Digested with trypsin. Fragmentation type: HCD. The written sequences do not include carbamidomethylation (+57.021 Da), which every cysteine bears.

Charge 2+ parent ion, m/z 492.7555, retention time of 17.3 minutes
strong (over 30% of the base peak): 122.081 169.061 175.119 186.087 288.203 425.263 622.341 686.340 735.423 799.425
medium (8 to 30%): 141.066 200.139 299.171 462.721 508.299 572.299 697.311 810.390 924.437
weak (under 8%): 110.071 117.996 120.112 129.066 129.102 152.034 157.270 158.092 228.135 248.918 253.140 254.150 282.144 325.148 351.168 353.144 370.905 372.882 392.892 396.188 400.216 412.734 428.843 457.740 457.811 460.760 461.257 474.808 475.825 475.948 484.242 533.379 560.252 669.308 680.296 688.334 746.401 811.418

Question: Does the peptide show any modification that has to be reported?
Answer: Reportable modification: yes; oxidation on M5.

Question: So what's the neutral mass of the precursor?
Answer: 983.496 Da, which is the difference m/z − 1.00728 multiplied by 2.

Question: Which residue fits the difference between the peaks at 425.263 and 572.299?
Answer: The gap amounts to 147.036; the matching residue is methionine (M) with oxidation at residue mass 147.035.

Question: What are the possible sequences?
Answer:
* ANLNM[Oxidation]HLR 99%

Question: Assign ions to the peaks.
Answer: 186.087 b2; 686.340 y5; 175.119 y1; 622.341 y5-CH4SO; 288.203 y2; 425.263 y3; 169.061 b2-NH3; 799.425 y6; 735.423 y6-CH4SO; 508.299 y4-CH4SO; 572.299 y4; 299.171 b3; 200.139 int. NL-CO; 697.311 b6; 810.390 b7; 228.135 int. NL; 669.308 y5-NH3; 158.092 a2; 400.216 y6^2; 110.071 imm H; 460.760 prec-CH4SO^2; 560.252 b5; 484.242 prec-NH3^2; 282.144 b3-NH3; 396.188 b4-NH3

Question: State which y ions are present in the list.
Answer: y1, y2, y3, y4, y5 and y6.

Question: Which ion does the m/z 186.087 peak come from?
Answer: The signal at m/z 186.087 is annotated b2: the first 2 residues (AN), charge 1+.